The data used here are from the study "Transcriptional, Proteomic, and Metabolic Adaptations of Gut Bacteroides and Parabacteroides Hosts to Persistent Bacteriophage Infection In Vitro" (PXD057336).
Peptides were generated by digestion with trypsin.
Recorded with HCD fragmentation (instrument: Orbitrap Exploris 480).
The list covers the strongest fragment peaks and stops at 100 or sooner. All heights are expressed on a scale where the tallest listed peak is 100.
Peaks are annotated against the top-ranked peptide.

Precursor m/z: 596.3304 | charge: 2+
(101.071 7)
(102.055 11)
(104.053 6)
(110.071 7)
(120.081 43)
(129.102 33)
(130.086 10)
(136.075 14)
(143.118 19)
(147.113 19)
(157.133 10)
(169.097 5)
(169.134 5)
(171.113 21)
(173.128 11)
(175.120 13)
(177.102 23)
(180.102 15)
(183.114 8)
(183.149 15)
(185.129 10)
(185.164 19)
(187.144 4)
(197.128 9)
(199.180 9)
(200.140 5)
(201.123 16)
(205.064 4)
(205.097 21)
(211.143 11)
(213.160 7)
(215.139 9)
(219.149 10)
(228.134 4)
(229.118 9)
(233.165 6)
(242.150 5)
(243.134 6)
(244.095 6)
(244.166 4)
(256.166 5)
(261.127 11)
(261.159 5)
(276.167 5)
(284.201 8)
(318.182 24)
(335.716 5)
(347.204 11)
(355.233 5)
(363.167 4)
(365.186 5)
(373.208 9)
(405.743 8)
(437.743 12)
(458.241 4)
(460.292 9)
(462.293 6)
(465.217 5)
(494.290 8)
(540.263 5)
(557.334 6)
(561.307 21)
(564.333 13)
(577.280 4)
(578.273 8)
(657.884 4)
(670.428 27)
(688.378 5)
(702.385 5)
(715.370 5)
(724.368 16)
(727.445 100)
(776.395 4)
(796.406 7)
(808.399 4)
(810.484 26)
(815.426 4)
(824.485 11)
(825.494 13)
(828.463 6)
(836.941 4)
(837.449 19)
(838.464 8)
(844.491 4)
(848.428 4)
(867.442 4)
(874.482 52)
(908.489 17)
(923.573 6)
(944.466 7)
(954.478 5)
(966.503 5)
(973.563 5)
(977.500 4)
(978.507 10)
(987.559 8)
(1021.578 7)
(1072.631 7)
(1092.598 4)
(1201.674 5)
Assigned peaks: 175.120 is y1 +R, 276.167 is y2 +T, 347.204 is y3 +A, 460.292 is y4 +L, 670.428 is y6 +PI, 335.716 is y6^2, 727.445 is y7 +G, 874.482 is y8 +M(ox), 437.743 is y8^2, 987.559 is y9 +I, 494.290 is y9^2, 205.097 is b2 +GF, 318.182 is b3 +I, 465.217 is b4 +M(ox), 810.484 is y8-64, 405.743 is y8-64^2, 923.573 is y9-64, 458.241 is b5-64, 177.102 is a2, 564.333 is precursor-64^2, 104.053 is M immonium, 120.081 is F immonium
Top candidate: GFIM(ox)GPILATR [99%]
Calculated mass: 1190.6482 Da
Precursor error: -1.6 ppm
Matched intensity: 39%
Backbone bonds with an ion: 8 of 10
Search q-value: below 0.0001
Observed mass: 1190.646 Da